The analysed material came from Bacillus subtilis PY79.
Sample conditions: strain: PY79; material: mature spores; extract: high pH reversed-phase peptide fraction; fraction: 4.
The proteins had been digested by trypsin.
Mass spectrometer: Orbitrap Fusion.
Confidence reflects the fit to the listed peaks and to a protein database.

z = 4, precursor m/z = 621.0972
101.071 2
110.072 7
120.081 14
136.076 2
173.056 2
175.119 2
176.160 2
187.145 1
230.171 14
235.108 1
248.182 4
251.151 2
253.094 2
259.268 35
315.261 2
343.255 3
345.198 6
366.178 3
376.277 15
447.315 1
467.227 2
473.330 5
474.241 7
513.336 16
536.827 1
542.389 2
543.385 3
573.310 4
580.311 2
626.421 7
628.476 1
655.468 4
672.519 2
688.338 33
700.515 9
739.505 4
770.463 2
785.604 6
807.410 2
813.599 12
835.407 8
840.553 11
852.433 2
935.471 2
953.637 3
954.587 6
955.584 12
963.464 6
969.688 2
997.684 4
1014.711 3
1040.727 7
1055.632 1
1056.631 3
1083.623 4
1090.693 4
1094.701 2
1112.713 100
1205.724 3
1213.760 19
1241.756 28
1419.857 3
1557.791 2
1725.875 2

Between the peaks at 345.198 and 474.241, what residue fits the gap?
The separation is 129.043, consistent with glutamate (E) at residue mass 129.043.

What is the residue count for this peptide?
17 amino acid residues.

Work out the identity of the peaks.
ion	m/z
imm. Q	101.071
imm. H	110.072
imm. F	120.081
intact tag	230.171
b1+	345.198
internal IDH	366.178
y1+	376.277
internal TIDH	467.227
b2+	474.241
y2+	513.336
b3+	573.310
y3+	626.421
b4+	688.338
y4+	739.505
a5+	807.410
b5+	835.407
y5+	840.553
a6+	935.471
y6+	953.637
b6+	963.464
y7+	1090.693
y8+	1205.724
y10+	1419.857

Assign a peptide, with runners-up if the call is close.
[TMT6plex]-N[Deamidated]EVDFQVTIDHLTLLHK[TMT6plex]
Reliability: 99%

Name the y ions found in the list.
y1, y2, y3, y4, y5, y6, y7, y8 and y10.

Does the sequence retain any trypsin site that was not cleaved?
None present.

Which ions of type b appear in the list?
b1, b2, b3, b4, b5 and b6.